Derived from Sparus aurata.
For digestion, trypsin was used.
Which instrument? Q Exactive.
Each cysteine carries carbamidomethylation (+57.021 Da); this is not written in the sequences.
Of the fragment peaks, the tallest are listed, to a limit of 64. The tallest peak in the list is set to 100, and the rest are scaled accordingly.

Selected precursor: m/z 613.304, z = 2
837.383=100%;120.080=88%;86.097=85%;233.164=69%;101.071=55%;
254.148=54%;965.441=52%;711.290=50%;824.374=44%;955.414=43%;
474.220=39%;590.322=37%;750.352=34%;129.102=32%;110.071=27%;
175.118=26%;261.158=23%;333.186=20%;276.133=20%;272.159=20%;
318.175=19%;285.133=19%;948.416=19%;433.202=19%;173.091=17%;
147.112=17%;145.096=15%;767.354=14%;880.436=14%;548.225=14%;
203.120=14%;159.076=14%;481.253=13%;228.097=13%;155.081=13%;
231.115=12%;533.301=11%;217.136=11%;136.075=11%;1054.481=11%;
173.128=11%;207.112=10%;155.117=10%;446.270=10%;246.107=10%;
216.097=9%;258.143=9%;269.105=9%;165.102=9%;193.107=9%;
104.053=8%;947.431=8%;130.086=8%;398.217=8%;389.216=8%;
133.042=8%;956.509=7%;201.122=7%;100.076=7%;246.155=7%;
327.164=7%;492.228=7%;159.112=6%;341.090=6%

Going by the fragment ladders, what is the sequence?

Neutral precursor mass: 1224.593 Da, from m/z 613.304 at charge 2+.

y fragments, read from the C-terminus, starting with one water and one proton (19.018):
y1 175.118: +156.100 = R
y2 246.155: +71.037 = A
y3 333.186: +87.031 = S
y4 446.270: +113.084 = L/I
y5 533.301: +87.031 = S
y6 590.322: +57.021 = G
y7 750.352: +160.030 = C(+57.02)
y8 837.383: +87.031 = S
y9 965.441: +128.058 = Q
Remainder from the last y ion to MH+: 260.16 = perhaps F + L/I (order unknown)

b ladder, starting at 1.007 for a proton, read from the N-terminus:
b2 261.158: +260.151 = perhaps F + L/I (order unknown)
b3 389.216: +128.058 = Q

Combined: {260.151}QSCGSLSAR. These steps give only the mass of each gap. L = Leu or Ile.

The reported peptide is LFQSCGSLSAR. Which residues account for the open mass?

The gap of 260.151 is LF, calculated 260.152.
The whole peptide comes to 1224.592 Da, against 1224.593 measured.

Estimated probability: 0.99
What each peak is:
  837.383 y8
  120.080 imm. F
  86.097 imm. L/I
  233.164 a2
  101.071 imm. Q
  965.441 y9
  474.220 y9-H2O++
  590.322 y6
  750.352 y7
  175.118 y1
  261.158 b2
  333.186 y3
  276.133 internal FQ
  948.416 y9-NH3
  159.076 internal SA
  533.301 y5
  173.128 internal SL-CO
  446.270 y4
  216.097 internal QS
  258.143 internal GSL
  947.431 y9-H2O
  389.216 b3
  133.042 imm. C(cam)
  201.122 internal SL
  246.155 y2
Probable co-eluting peptide: ATVMIYDDGNK/2 at m/z 613.79, with y1 147.112, b2 173.091, b3 272.159, y3 318.175, y4 433.202, y5 548.225, y6 711.290, y7 824.374, y8 955.414, y9 1054.481